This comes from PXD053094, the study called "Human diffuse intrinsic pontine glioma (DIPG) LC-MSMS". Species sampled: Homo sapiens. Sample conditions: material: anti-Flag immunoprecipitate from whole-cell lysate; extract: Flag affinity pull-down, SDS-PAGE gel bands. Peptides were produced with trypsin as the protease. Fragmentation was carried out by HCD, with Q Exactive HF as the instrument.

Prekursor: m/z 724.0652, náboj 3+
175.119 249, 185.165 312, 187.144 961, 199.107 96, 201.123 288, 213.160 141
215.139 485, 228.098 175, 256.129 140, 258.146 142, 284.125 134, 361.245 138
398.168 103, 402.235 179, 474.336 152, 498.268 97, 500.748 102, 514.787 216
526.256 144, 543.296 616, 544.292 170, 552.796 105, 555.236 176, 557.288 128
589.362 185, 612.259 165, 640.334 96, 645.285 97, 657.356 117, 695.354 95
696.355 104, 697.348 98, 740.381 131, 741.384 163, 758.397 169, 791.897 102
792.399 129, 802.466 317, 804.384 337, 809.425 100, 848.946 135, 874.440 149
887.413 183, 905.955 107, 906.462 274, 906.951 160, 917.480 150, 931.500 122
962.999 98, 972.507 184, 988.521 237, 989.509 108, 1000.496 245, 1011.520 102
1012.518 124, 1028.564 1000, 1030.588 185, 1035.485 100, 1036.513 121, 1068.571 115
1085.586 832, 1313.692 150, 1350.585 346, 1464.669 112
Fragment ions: 187.144 (a2); 215.139 (b2); 361.245 (y3); 398.168 (internal PE[Carbamidomethyl]N); 474.336 (y4); 543.296 (y9²⁺); 589.362 (y5); 612.259 (internal PE[Carbamidomethyl]NVD); 640.334 (b6-NH3); 657.356 (b6); 740.381 (b7-H2O); 741.384 (b7-NH3); 758.397 (b7); 802.466 (y7); 972.507 (b9); 988.521 (y8); 1068.571 (b10-NH3); 1085.586 (b10); 1313.692 (y11)
Peptide candidates:
  TILSNQTVDIPE[Carbamidomethyl]NVDITLK (0.70)